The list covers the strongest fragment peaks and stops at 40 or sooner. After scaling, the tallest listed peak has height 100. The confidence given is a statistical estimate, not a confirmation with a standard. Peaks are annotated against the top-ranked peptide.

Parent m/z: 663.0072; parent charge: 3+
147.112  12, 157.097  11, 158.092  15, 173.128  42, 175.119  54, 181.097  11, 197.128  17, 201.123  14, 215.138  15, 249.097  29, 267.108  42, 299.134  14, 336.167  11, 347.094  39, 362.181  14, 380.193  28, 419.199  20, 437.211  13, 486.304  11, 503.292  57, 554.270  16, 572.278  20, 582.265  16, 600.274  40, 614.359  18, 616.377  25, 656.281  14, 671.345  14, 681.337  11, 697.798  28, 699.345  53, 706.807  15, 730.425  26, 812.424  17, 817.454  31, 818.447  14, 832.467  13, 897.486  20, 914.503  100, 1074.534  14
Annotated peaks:
- 175.119: y1 +R
- 503.292: y5
- 616.377: y6 +L
- 730.425: y7 +N
- 817.454: y8 +S
- 914.503: y9 +P
- 1074.534: y10 +C[+57.0215]
- 267.108: b2 +EH
- 380.193: b3 +L
- 437.211: b4 +G
- 600.274: b5 +Y
- 699.345: b6 +V
- 812.424: b7 +L
- 158.092: y1-NH3
- 897.486: y9-NH3
- 249.097: b2-H2O
- 362.181: b3-H2O
- 419.199: b4-H2O
- 582.265: b5-H2O
- 681.337: b6-H2O
- 572.278: a5
- 197.128: internal LT-H2O
- 215.138: internal LT
- 299.134: internal PSN
Candidate: EHLGYVLTC[+57.0215]PSNLGTGLR
Conf.: 0.99
Theoretical neutral mass: 1985.9993 Da
Precursor mass error: +0.2 ppm
Intensity explained: 71%
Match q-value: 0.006
Precursor neutral mass: 1986.000 Da
Residues whose order the peaks leave open: E1-H2, G14-L17

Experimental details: The sample was obtained from Mus musculus. The sample: material: quadriceps muscle; genotype: CARM1 muscle knockout; extract: monomethyl arginine immunoaffinity enrichment. The proteins underwent trypsin digestion. Note that the data were acquired on Q Exactive HF with HCD fragmentation.